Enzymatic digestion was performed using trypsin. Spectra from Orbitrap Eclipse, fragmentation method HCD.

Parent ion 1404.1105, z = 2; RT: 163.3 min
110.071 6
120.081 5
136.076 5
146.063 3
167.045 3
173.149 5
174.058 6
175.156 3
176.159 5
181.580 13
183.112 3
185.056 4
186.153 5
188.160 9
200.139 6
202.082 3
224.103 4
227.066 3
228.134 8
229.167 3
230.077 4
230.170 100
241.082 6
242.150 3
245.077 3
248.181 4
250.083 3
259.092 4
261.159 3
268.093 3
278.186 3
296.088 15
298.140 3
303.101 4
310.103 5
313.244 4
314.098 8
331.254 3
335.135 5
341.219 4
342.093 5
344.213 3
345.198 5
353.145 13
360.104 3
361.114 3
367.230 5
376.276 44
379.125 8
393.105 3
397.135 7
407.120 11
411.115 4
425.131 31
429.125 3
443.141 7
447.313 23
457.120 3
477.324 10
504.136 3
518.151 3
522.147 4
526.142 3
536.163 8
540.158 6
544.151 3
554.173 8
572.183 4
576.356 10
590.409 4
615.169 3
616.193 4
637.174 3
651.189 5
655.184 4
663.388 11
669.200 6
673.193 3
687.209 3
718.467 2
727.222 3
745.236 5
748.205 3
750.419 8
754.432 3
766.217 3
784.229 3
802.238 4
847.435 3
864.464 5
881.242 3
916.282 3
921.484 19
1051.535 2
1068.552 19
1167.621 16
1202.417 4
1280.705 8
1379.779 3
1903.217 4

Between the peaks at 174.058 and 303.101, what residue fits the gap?
Here the gap is 129.043, a match for glutamate (E) with its residue mass of 129.043.

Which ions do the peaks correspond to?
y1+ +K[TMT6plex] (376.276), y2+ +A (447.313), y3+ +E (576.356), y4+ +S (663.388), y5+ +S (750.419), y6+ +N (864.464), y7+ +G (921.484), y8+ +F (1068.552), y9+ +V (1167.621), y10+ +I (1280.705), y11+ +V (1379.779), b1+ +[Acetyl]-M (174.058), b2+ +E (303.101), y6-NH3+ (847.435), y8-NH3+ (1051.535), b5-H3PO4+ (616.193), b6-H3PO4+ (745.236), b10-H3PO4+ (1202.417), a1+ (146.063), int IQV (341.219), int DED-H2O (342.093), int DED (360.104), imm. F (120.081), tag ion (230.170)

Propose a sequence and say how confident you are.
[Acetyl]-MEES[Phospho]DEDDNIQVIVFGNSSEAK[TMT6plex]
Match confidence: confident, 99%

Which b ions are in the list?
b1 and b2.

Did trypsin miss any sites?
Missed cleavages: none.

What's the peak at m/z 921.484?
Ion y7+ is the peak at m/z 921.484: the last 7 residues (GNSSEAK), charge 1+.

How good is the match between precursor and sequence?
The m/z calculates to 1404.1120, so the error is -1.1 ppm.